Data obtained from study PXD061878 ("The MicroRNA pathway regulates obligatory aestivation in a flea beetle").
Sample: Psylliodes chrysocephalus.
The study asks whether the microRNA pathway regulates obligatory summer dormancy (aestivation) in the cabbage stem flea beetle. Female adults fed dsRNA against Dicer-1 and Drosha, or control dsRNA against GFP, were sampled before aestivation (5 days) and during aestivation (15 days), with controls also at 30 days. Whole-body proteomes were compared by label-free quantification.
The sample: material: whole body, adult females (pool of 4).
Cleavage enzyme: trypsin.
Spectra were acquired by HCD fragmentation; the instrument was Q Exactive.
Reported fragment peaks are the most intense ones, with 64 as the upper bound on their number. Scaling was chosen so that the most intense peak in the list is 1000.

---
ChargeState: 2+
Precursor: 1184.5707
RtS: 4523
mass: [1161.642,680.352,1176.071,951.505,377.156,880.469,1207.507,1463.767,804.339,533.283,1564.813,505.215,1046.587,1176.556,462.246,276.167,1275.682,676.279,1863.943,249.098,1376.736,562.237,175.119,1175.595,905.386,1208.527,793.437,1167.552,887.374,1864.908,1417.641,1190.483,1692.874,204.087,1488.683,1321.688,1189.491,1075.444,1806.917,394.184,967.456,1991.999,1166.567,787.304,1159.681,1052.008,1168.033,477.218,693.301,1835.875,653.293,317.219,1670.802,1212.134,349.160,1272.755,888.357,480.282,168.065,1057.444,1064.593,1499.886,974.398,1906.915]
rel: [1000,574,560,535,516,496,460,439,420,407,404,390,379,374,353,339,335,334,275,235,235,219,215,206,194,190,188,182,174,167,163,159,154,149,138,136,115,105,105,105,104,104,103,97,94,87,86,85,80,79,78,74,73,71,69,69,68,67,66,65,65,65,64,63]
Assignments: 175.119 y1; 276.167 y2; 462.246 y3; 533.283 y4; 680.352 y5; 793.437 y6; 880.469 y7; 951.505 y8; 1064.593 y9; 1161.642 y10; 1275.682 y11; 1376.736 y12; 1463.767 y13; 1564.813 y14; 1692.874 y15; 1806.917 y16; 1863.943 y17; 1991.999 y18; 249.098 b2; 377.156 b3; 505.215 b4; 562.237 b5; 676.279 b6; 804.339 b7; 905.386 b8; 1207.507 b11; 1417.641 b13; 1488.683 b14; 1835.875 b17; 1906.915 b18; 1046.587 y9-H2O; 1052.008 y19-NH3²⁺; 887.374 b8-H2O; 888.357 b8-NH3; 1189.491 b11-H2O; 1190.483 b11-NH3; 1670.802 b16-H2O; 349.160 a3; 477.218 a4; 1176.071 prec-NH3²⁺; 394.184 internal-HQQ
Leading candidate: (-17.03)-QHQQGNQTSTNPIASIFAWTR
Confidence: 99%
Alternatives: nothing close
Monoisotopic mass: 2367.1356 Da; Precursor error: -3.7 ppm; Explained intensity: 81%; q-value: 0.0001; Protein: Isocitrate dehydrogenase [NADP] (PSYICH_LOCUS5210, A0A9P0CM69); Protein's organism: Psylliodes chrysocephalus; Precursor neutral mass: 2367.127 Da